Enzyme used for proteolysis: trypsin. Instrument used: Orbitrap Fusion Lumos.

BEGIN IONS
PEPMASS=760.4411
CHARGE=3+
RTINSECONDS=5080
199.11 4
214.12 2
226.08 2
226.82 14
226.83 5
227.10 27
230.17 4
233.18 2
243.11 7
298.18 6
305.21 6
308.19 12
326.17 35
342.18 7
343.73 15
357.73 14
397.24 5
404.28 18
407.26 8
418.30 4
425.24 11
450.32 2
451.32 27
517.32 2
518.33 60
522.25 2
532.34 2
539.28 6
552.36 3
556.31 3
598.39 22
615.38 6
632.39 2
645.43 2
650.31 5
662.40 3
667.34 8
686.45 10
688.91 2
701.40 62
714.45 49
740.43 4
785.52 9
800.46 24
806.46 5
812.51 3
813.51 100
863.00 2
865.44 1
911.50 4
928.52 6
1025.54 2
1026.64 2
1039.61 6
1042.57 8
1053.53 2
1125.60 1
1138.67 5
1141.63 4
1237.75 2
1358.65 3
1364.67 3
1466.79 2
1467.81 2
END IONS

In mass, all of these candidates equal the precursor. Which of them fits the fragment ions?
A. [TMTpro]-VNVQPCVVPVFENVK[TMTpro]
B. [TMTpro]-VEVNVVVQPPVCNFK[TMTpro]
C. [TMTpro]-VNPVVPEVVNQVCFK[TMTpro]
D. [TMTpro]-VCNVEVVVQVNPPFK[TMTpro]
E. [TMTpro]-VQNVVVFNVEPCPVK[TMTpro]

[TMTpro]-VNPVVPEVVNQVCFK[TMTpro], candidate C. Number of matched b and y ions: 5 for A, 4 for B, 16 for C, 3 for D and 3 for E.

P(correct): 0.99
Labelled peaks: 451.32: y1, 598.39: y2, 701.40: y3, 800.46: y4, 928.52: y5, 1042.57: y6, 1141.63: y7, 1466.79: y10, 404.28: b1, 518.33: b2, 615.38: b3, 714.45: b4, 813.51: b5, 1039.61: b7, 1138.67: b8, 1237.75: b9, 911.50: y5-NH3, 1025.54: y6-NH3, 686.45: a4, 785.52: a5, 199.11: internal PE-CO, 214.12: internal VN, 227.10: internal PE, 243.11: internal NQ, 326.17: internal VPE, 342.18: internal VNQ, 425.24: internal VVPE, 539.28: internal PEVVN, 667.34: internal PEVVNQ, 305.21: intact tag, 1467.81: y10 13C